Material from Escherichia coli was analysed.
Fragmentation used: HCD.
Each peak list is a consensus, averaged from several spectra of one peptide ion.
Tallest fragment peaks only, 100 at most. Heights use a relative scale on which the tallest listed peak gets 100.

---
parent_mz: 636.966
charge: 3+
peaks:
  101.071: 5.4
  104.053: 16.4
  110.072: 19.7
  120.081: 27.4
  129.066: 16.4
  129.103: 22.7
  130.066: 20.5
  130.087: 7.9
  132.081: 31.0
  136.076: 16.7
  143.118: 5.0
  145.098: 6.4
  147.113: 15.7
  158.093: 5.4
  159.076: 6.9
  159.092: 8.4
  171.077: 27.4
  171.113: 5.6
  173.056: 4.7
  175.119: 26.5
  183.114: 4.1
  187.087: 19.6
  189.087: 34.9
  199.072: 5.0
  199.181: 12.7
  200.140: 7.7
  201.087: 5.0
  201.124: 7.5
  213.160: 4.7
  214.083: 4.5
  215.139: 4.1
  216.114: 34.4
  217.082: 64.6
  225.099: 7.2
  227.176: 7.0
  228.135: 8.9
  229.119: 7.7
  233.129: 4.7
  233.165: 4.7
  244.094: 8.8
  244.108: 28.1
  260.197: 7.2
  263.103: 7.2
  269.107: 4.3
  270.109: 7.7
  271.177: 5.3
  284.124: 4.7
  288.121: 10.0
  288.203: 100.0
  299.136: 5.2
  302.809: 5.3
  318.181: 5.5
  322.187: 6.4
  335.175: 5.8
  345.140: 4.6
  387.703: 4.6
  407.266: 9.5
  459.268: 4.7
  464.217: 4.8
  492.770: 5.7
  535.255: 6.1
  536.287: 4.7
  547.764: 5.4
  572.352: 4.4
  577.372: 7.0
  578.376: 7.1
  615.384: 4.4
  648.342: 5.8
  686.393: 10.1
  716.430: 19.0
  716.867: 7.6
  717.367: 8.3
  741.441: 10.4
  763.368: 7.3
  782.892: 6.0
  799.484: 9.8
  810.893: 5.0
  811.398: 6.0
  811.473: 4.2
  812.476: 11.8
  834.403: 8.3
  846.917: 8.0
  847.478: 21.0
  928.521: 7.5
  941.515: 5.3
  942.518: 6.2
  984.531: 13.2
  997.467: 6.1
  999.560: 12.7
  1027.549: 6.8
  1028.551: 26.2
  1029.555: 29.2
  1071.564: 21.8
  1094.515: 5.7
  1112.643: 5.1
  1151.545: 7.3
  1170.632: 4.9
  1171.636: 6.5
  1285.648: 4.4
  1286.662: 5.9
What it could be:
  TDAGMF(+0.98)DVSHMTIVDLR: 0.99
Molecular formula: C81H129N21O28S2
Monoisotopic mass: 1907.8757 Da
Intensity explained: 41%
Cleavages seen: 13 of 16
Protein match: Aminomethyltransferase (gcvT, P27248)
Position in protein: 42-58
Species: Escherichia coli
Order taken from the database: T1-D2, I13-D15
Explained peaks:
- 288.20: y_2
- 217.08: b_2
- 189.09: a_2
- 120.08: immonium F
- 175.12: y_1
- 1071.56: y_9
- 847.48: y_7
- 110.07: immonium H
- 716.43: y_6
- 104.05: immonium M
- 984.53: y_8
- 288.12: b_3
- 244.09: int(DAG)
- 717.37: y_12 2+
- 846.92: y_15 2+
- 270.11: b_3-H2O
- 1171.64: y_10 isotope
- 811.40: y_14 2+
- 782.89: y_13 2+
- 1286.66: y_11 isotope
- 492.77: y_8 2+
- 158.09: y_1-NH3
- 271.18: y_2-NH3
- 199.07: b_2-H2O
- 1170.63: y_10
- 536.29: y_9 2+
- 345.14: b_4
- 1285.65: y_11
- 615.38: y_5